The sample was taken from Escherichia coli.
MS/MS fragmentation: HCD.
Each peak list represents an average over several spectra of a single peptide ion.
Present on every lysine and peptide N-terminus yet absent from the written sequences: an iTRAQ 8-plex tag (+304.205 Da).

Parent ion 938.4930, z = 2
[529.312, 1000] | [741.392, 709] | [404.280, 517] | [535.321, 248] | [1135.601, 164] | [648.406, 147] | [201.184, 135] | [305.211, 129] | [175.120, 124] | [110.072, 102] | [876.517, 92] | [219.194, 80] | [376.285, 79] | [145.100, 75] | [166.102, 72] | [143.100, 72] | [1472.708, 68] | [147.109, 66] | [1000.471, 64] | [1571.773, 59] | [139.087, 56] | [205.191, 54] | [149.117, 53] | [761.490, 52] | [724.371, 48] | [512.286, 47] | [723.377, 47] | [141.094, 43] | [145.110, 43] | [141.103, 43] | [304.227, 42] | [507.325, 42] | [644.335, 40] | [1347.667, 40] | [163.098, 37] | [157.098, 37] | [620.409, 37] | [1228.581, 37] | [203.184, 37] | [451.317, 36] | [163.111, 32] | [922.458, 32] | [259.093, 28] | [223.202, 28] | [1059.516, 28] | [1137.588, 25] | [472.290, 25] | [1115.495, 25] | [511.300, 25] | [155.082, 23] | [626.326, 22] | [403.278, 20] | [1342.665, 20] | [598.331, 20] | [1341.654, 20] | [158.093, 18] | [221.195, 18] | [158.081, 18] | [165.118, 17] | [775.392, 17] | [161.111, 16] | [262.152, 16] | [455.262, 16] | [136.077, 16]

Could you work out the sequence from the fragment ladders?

For precursor m/z 938.4930 and charge 2+: neutral mass 1874.971 Da.

y series from the C-terminal end, starting value H2O + H+ (19.018):
y1 175.120: +156.102 = R
y2 262.152: +87.032 = S
y4 472.290: +210.138 = tentatively L/I + P, order unknown
y5 529.312: +57.022 = G
y6 644.335: +115.023 = maybe D
y7 741.392: +97.057 = P
y(n) 1000.471: +259.079 = an unresolved gap
y(n) 1115.495: +115.024 = D
y(n) 1228.581: +113.086 = L/I
y(n) 1341.654: +113.073 = L/I
y(n) 1472.708: +131.054 = M
Between the last y ion and the whole peptide (MH+): 403.27 = V with the terminal +304.21

Starting from a proton (1.007), the b series reads from the N-terminus:
b1 404.280: +403.273 = V with the terminal +304.21
b2 535.321: +131.041 = M
b3 648.406: +113.085 = L/I
b4 761.490: +113.084 = L/I
b5 876.517: +115.027 = D
b(n) 1135.601: +259.084 = tentatively M + Q, order unknown
b(n) 1347.667: +212.066 = tentatively D + P, order unknown

These steps get as far as VMLLD[259.084 Da]P[115.023 Da]G[210.138 Da]SR, leaving the gaps open. Read L as L or I.

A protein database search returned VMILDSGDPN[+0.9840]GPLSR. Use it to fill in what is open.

SGD weighs 259.080, for the gap of 259.084.
N[+0.9840] weighs 115.027, for the gap of 115.023.
PL weighs 210.137, for the gap of 210.138.
Total: 1874.971 Da calculated, 1874.971 Da from the precursor.

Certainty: 99%
Peak labels:
y5	529.312
y7	741.392
b1	404.280
b2	535.321
b8	1135.601
b3	648.406
cleaved tag	305.211
y1	175.120
b5	876.517
a1	376.285
y14	1472.708
y10	1000.471
b4	761.490
y7-NH3	724.371
y5-NH3	512.286
y7-H2O	723.377
a2	507.325
y6	644.335
b10	1347.667
a3	620.409
y12	1228.581
y4	472.290
y11	1115.495
y5-H2O	511.300
int. GP	155.082
y6-H2O	626.326
y13 isotope	1342.665
y13	1341.654
y1-NH3	158.093
y2	262.152
y4-NH3	455.262